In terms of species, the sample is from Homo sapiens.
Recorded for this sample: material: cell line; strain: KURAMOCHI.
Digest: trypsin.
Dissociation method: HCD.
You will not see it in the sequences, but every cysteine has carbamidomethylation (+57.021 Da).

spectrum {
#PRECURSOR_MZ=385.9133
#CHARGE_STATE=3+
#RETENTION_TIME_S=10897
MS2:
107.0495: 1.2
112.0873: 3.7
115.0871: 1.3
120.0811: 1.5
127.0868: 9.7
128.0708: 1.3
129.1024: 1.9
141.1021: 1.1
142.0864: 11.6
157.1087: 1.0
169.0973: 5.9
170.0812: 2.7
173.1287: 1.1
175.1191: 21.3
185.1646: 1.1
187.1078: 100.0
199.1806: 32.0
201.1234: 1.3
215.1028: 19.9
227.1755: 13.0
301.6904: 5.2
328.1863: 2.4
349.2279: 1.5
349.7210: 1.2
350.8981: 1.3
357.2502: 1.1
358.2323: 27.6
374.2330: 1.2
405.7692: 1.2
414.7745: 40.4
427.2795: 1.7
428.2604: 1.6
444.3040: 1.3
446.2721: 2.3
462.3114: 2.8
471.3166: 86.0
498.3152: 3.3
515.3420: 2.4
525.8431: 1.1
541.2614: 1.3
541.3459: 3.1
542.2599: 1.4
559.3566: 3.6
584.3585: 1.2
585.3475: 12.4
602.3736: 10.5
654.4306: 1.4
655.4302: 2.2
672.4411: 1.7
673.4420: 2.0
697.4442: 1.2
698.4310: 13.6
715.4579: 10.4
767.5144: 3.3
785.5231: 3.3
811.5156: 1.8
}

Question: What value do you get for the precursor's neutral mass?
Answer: Computed: 1154.718 Da. Method: (m/z − 1.00728) × 3.

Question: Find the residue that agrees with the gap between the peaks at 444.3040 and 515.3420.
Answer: The separation is 71.0380, consistent with alanine (A) at residue mass 71.0371.

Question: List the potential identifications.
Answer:
1. DVLILSALRR - 99%

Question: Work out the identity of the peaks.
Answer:
R-NH3 immonium: 112.0873
y1-H2O: 157.1087
int(LS-CO): 173.1287
y1: 175.1191
a2: 187.1078
int(LI-CO): 199.1806
int(LS): 201.1234
b2: 215.1028
int(LI): 227.1755
y5++: 301.6904
b3: 328.1863
y6-H2O++: 349.2279
y6-NH3++: 349.7210
y6++: 358.2323
y7-H2O++: 405.7692
y7++: 414.7745
y3-NH3: 427.2795
int(SALR): 428.2604
y3: 444.3040
y8-H2O++: 462.3114
y8++: 471.3166
y4-NH3: 498.3152
y4: 515.3420
y5-H2O: 584.3585
y5-NH3: 585.3475
y5: 602.3736
y6-H2O: 697.4442
y6-NH3: 698.4310
y6: 715.4579
y7-NH3: 811.5156

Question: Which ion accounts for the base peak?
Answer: That peak, m/z 187.1078, is a2: the first 2 residues (DV), charge 1+, minus CO.

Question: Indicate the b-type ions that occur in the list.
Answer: b2 and b3.

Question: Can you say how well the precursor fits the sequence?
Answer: The error is +3.9 ppm relative to the theoretical m/z of 385.9118.

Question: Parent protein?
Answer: Interferon-induced protein 44 (IFI44, Q8TCB0), residues 403 to 412.